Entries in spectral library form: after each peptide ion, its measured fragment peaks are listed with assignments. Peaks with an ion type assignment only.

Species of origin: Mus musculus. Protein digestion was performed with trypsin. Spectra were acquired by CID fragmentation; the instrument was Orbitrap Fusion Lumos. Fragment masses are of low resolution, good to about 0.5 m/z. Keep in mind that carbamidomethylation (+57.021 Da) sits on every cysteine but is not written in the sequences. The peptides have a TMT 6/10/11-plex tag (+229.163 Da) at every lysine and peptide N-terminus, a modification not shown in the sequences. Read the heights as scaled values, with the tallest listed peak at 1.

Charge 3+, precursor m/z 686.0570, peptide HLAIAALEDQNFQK
376.34 [0.73] <y(1)>
404.00 [0.41] <b(6)++>
487.42 [0.29] <y(2)-NH3>
504.34 [0.57] <y(2)>
525.15 [0.40] <b(8)++>
646.56 [0.75] <b(10)++>
651.43 [0.45] <y(3)>
664.59 [0.65] <b(4)>
703.59 [0.67] <b(11)++>
777.20 [1.00] <b(12)++>
806.40 [0.30] <b(6)>
841.34 [0.98] <b(13)++>
P(correct): 99%